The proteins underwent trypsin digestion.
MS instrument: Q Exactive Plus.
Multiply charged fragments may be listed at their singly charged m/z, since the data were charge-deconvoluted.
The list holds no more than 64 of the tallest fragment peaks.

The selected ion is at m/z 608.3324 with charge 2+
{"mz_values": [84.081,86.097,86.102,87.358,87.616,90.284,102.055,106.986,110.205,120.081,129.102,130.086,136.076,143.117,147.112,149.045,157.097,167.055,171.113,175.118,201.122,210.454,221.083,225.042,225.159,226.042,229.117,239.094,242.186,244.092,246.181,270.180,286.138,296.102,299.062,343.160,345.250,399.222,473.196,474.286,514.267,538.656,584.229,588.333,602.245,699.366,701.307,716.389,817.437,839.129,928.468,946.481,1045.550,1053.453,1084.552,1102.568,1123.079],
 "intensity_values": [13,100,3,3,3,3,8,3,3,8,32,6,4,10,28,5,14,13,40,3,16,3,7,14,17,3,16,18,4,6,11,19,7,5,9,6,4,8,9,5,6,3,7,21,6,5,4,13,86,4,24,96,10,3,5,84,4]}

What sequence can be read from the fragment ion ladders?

For the precursor at m/z 608.3324 in charge state 2+, the neutral mass is 1214.650 Da.

The y ions, taken from the C-terminus, build up from water plus a proton (19.018):
y1 147.112: +128.094 = K
y2 246.181: +99.069 = V
y3 345.250: +99.069 = V
y4 474.286: +129.036 = E
y5 588.333: +114.047 = N
y6 716.389: +128.056 = Q
y7 817.437: +101.048 = T
y8 946.481: +129.044 = E
y9 1045.550: +99.069 = V
y10 1102.568: +57.018 = G
Spacing between the final y ion and MH+: 113.09 = L/I

b series from the N-terminal end, starting value H+ (1.007):
b2 171.113: +170.106 = a gap consistent with A + V, or G + L/I
b3 270.180: +99.067 = V
b4 399.222: +129.042 = E

Result: IGVETQNEVVK, 1214.651 Da (calculated). Telling L from I takes more than these masses.

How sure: very strong
Explained peaks: 147.112 is y1, 246.181 is y2, 345.250 is y3, 474.286 is y4, 588.333 is y5, 716.389 is y6, 817.437 is y7, 946.481 is y8, 1045.550 is y9, 1102.568 is y10, 171.113 is b2, 270.180 is b3, 399.222 is b4, 129.102 is y1-H2O, 130.086 is y1-NH3, 699.366 is y6-NH3, 928.468 is y8-H2O, 514.267 is y9-H2O 2+, 1084.552 is y10-H2O, 143.117 is a2, 242.186 is a3, 157.097 is int GV, 201.122 is int VE-CO, 229.117 is int VE, 244.092 is int NE, 286.138 is int GVE, 343.160 is int NEV, 473.196 is int ETQN, 84.081 is immonium K-NH3, 86.097 is immonium L/I, 102.055 is immonium E